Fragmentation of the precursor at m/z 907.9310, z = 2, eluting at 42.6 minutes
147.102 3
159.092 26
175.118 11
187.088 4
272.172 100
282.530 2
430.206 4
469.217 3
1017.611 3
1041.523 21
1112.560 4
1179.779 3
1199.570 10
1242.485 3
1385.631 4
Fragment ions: {"175.118": "y1", "272.172": "y2", "1041.523": "y9", "1112.560": "y10", "1199.570": "y11", "1385.631": "y13", "430.206": "b4", "469.217": "b5-H2O", "159.092": "imm(W)"}
Sequence: AAWTGESAPTDLDIDPR
Probability: 90%
Elemental formula: C78H119N21O29; Monoisotopic mass: 1813.8483 Da; Precursor error: -0.4 ppm; Explained intensity: 91%; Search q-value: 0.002; Protein match: Os02g0779200 protein (Os02g0779200, Q0DX23); Position in protein: 527-543; Observed mass: 1813.847 Da; Termini: one end was not made by the enzyme; Residues the ladder does not order: A1-T4, G5-E6, P9-D15

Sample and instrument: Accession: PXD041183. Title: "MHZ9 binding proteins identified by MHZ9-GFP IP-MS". Species: Oryza sativa. The sample: material: etiolated seedlings; treatment: ethylene; dose: 10 μL/L; time: 8 h ethylene, 2-day-old seedlings; extract: GFP-Trap immunoprecipitation. Digestion enzyme: trypsin. These spectra were measured on Q Exactive.